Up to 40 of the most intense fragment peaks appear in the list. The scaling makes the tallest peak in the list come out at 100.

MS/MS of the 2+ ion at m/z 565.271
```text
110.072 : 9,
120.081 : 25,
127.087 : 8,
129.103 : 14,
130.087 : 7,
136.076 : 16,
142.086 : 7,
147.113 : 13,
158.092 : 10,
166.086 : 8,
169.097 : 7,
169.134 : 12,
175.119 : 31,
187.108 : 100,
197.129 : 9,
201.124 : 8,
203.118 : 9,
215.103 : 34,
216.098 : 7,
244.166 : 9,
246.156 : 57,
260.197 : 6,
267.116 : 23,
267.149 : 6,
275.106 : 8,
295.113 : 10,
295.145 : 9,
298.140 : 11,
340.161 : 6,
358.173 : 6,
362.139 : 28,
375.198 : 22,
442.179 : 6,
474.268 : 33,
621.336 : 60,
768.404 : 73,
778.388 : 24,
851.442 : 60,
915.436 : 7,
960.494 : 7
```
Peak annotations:
mz,ion
175.119,y1
246.156,y2
375.198,y3
474.268,y4
621.336,y5
768.404,y6
915.436,y7
215.103,b2
362.139,b3
158.092,y1-NH3
358.173,y3-NH3
851.442,y7-CH4SO
298.140,b3-CH4SO
187.108,a2
267.116,internal-M(ox)F-CO
267.149,internal-FF-CO
295.113,internal-M(ox)F
295.145,internal-FF
442.179,internal-M(ox)FF
120.081,immonium F
Leading candidate: DVM(ox)FFVEAR
ID confidence: firm, 99%
Close rivals: none close
Formula: C51H76N12O15S | Calculated mass: 1128.5274 Da | Matched intensity: 76% | Backbone bonds with an ion: 7 of 8

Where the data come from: The study's record names Spodoptera frugiperda and Trichoplusia ni. Sample details: strain: Sf21; material: cells; extract: tryptic peptides, high pH reversed-phase prefractionated; method: MaxQuant Andromeda peak list, HCD FTMS. The protease used was trypsin. Fragment peaks have been charge-reduced to 1+ wherever their charge could be determined.